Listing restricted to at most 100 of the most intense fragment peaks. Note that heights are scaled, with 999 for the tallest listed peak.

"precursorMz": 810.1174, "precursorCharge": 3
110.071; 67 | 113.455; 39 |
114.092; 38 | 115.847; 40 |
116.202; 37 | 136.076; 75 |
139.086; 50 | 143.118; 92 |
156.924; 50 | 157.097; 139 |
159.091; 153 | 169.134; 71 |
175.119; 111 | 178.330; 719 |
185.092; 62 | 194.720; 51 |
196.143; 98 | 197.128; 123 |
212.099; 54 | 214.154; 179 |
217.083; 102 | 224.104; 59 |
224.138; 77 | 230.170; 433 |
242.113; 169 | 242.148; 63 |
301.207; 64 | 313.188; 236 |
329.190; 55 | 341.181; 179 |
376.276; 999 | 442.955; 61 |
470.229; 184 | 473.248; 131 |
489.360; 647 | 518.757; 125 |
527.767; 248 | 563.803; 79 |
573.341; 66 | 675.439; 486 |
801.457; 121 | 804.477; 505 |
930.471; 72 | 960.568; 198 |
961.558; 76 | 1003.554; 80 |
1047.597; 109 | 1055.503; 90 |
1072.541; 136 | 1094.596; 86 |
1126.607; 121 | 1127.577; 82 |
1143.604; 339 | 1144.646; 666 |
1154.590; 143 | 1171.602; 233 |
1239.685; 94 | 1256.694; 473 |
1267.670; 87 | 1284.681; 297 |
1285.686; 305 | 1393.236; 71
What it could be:
1) QLSSSGRPTASVIPSGVEWIK[+229.1629]: secure, 99%
Modified residues: a TMT 6/10/11-plex tag on K21; Formula: C105[13C]4H179N28[15N]O33; Mass error: -0.9 ppm; Intensity explained: 67%; Bond coverage: 10 of 20; Source protein: Sulfide:quinone oxidoreductase, mitochondrial (SQOR, Q9Y6N5); Position in protein: 95-115; Organism: Homo sapiens; Measured neutral mass: 2427.330 Da; Residues whose order the peaks leave open: Q1-L2, S3-S11, G16-V17
Annotation: y1 (376.28), y2 (489.36), y3 (675.44), y4 (804.48), y6 (960.57), y7 (1047.60), y8 (1144.65), b2 (242.15), b11 (1072.54), b12 (1171.60), b13 (1284.68), b2-H2O (224.14), b11-NH3 (1055.50), b11-H2O 2+ (527.77), b12-NH3 (1154.59), b13-NH3 (1267.67), a2 (214.15), a12 (1143.60), a13 (1256.69), int. GV (157.10), int. PS (185.09), int. PSG-H2O (224.10), int. PSG (242.11), int. PSGV (341.18), immonium W (159.09), tag ion (230.17), b13 isotope (1285.69)

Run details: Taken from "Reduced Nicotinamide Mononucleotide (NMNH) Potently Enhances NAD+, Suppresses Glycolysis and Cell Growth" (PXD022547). Sample origin: Homo sapiens. Protein cleavage by trypsin. The measurements used Orbitrap Fusion Lumos as the mass spectrometer and HCD for fragmentation.